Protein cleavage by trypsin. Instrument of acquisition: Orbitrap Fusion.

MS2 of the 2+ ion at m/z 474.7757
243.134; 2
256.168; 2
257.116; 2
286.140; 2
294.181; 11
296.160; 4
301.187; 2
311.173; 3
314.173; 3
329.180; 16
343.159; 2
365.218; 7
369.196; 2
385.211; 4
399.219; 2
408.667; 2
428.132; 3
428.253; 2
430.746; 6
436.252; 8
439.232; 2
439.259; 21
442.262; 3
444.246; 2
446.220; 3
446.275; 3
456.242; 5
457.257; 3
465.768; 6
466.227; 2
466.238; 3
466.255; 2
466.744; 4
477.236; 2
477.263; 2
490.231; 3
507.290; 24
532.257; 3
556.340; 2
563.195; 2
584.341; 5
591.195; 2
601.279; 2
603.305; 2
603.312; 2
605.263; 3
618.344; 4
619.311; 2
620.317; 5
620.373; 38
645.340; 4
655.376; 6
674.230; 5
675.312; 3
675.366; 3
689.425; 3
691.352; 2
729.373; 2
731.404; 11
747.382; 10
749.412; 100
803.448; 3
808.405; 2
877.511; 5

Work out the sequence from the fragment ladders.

A neutral mass of 947.537 Da follows from the precursor at m/z 474.7757 with charge 2+.

From the C-terminus, the y series, with water plus one proton (19.018) as its origin:
y2 294.181: +275.163 = a gap, perhaps F + K
y3 365.218: +71.037 = A
y4 436.252: +71.034 = A
y5 507.290: +71.038 = A
y6 620.373: +113.083 = L/I
y7 749.412: +129.039 = E
y8 877.511: +128.099 = K
Gap between the last y ion and the whole peptide (MH+): 71.03 = A

b series, N-terminal residue first, counted from a proton (1.007):
b? 329.180: +328.173 = a stretch of undetermined residues
b? 442.262: +113.082 = L/I
b? 584.341: +142.079 = tentatively A + A
b? 655.376: +71.035 = A
From the last b ion up to MH+ less water: 275.16 = a gap, perhaps F + K

The steps fix AKELAAA<275.163>, where a mass stands for residues that they leave open. L is written for L/I.

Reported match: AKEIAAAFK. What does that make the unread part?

275.163 = FK (calculated 275.163)
Peptide mass: 947.544 Da (calculated).

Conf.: 99%
Peak identities: y2 = 294.181, y3 = 365.218, y4 = 436.252, y5 = 507.290, y6 = 620.373, y7 = 749.412, y8 = 877.511, y8 2+ = 439.259, b3 = 329.180, b4 = 442.262, b6 = 584.341, b7 = 655.376, y7-H2O = 731.404, y8-NH3 2+ = 430.746, b3-H2O = 311.173, a3 = 301.187, a6 = 556.340, parent-H2O 2+ = 465.768, internal-EI = 243.134